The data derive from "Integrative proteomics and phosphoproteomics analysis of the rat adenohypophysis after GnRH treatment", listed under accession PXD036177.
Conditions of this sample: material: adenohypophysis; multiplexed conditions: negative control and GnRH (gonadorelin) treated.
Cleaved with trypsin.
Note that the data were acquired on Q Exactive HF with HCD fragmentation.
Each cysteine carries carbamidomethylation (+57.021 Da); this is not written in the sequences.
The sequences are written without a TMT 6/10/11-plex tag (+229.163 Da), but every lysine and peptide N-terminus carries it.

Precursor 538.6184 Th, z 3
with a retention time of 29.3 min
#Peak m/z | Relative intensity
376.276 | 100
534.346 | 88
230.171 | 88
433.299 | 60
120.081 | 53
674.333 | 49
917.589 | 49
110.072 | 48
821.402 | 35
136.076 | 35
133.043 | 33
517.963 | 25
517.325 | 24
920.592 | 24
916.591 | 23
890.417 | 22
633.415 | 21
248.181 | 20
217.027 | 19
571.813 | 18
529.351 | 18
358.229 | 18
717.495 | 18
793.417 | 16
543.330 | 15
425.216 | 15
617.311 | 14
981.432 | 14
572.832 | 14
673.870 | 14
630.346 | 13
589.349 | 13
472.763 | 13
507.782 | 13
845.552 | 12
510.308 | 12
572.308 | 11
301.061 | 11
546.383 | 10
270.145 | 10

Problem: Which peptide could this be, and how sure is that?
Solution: DQGSGFCVTGK
Confidence: 98%
Close rivals: nothing close

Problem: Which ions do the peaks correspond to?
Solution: 120.081 is imm F, 133.043 is imm C(cam), 230.171 is intact tag, 376.276 is y1, 433.299 is y2, 517.325 is y3-17, 534.346 is y3, 617.311 is b4, 633.415 is y4, 674.333 is b5, 821.402 is b6, 981.432 is b7

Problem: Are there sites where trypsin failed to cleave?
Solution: Zero.